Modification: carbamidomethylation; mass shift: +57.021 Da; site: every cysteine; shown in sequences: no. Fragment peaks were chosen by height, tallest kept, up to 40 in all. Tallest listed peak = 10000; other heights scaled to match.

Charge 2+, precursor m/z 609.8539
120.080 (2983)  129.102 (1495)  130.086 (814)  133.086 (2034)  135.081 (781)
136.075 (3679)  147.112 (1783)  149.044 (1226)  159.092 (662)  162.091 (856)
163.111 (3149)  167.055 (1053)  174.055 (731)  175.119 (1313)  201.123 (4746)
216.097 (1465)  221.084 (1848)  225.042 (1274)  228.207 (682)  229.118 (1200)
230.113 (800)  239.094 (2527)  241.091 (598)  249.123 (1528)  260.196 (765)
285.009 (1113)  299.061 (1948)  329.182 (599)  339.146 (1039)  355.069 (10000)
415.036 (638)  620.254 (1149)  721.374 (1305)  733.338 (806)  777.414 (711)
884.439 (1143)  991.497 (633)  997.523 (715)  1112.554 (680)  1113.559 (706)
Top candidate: (+26)-YSDIDIILLK (confidence 0.40)
Measured neutral mass: 1217.693 Da
Fragment matches: 129.102: y1-H2O, 130.086: y1-NH3, 136.075: imm(Y), 147.112: y1, 162.091: a1, 249.123: a2, 260.196: y2, 620.254: b5, 733.338: b6

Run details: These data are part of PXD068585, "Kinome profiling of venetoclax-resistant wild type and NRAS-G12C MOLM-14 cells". The sample was obtained from Homo sapiens. The sample: strain: MOLM-14; material: cells; genotype: NRAS G12C; extract: multiplexed kinase inhibitor bead enrichment. Cleavage enzyme: trypsin. The spectra come from Q Exactive HF, and fragmentation was by HCD.